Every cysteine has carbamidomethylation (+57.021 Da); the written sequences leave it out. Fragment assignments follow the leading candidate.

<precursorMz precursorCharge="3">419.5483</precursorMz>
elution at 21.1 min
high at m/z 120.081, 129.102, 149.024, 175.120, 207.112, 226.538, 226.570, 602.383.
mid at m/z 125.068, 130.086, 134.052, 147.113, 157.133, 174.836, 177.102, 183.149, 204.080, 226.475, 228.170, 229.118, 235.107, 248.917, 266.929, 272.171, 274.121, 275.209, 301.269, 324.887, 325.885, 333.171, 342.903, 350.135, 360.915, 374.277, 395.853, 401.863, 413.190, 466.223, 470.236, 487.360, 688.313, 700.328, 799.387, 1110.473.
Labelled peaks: y1 (147.11); y3 (333.17); y4 (470.24); y6 (700.33); y7 (799.39); b2 (274.12); y1-H2O (129.10); y1-NH3 (130.09)
Rank 1: LCAIVTEHDAK
Posterior probability: 90%
Calculated mass: 1255.6231 Da
Mass error: -0.0 ppm
Explained intensity: 17%
Backbone bonds with an ion: 6 of 10
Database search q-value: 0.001
Protein: Tyrosine--tRNA ligase (FOMPIDRAFT_1151043, S8DYX0)
Residues the ladder does not order: L1-C2, A3-I4, T6-E7, D9-A10

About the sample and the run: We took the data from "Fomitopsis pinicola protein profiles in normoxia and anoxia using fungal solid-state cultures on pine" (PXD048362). The material is from Fomitopsis pinicola. Cleavage enzyme: trypsin. MS used: Orbitrap Exploris 480.